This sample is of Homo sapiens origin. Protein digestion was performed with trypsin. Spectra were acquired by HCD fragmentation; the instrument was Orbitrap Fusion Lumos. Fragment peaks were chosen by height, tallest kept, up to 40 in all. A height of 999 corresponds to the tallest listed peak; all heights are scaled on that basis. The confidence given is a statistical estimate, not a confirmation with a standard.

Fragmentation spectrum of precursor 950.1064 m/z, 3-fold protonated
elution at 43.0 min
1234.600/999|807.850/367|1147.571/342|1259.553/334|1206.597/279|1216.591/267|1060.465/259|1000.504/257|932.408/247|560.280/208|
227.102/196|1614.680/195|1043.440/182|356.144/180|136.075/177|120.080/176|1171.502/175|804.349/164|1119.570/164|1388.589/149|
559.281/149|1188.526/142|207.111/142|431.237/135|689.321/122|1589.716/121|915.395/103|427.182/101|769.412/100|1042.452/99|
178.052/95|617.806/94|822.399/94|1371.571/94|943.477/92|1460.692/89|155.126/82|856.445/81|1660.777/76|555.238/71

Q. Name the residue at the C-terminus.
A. Lysine, K.

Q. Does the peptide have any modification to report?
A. Yes. Modification entry: a heavy SILAC label on R5 and a heavy SILAC label on K25.

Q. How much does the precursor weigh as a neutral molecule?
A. 2847.297 Da [(m/z − 1.00728) × 3].

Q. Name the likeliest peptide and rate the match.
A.
  SFGTR[Label:13C(6)15N(4)]PLSSGFSPEEAQQQDEEFEK[Label:13C(6)15N(2)] (firm)

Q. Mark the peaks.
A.
* 1234.600 = b(12)
* 807.850 = y(13)++
* 1147.571 = b(11)
* 1259.553 = y(10)
* 1216.591 = b(12)-H2O
* 1060.465 = y(8)
* 1000.504 = b(10)
* 932.408 = y(7)
* 560.280 = y(4)
* 227.102 = PE internal
* 1614.680 = y(13)
* 1043.440 = y(8)-NH3
* 356.144 = PEE internal
* 120.080 = imm(F)
* 1171.502 = y(9)-NH3
* 804.349 = y(6)
* 1119.570 = a(11)
* 1388.589 = y(11)
* 559.281 = b(5)
* 1188.526 = y(9)
* 207.111 = a(2)
* 431.237 = y(3)
* 689.321 = y(5)
* 1589.716 = b(15)
* 915.395 = y(7)-NH3
* 427.182 = PEEA internal
* 769.412 = b(7)
* 1042.452 = y(8)-H2O
* 617.806 = b(12)++
* 1371.571 = y(11)-NH3
* 943.477 = b(9)
* 1460.692 = b(14)
* 155.126 = y(1)
* 856.445 = b(8)
* 1660.777 = b(16)
* 555.238 = PEEAQ internal

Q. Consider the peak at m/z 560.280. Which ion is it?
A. You are looking at y(4) at m/z 560.280, which corresponds to the last 4 residues (EFEK), charge 1+.

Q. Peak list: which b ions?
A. b5, b7, b8, b9, b10, b11, b12, b14, b15 and b16.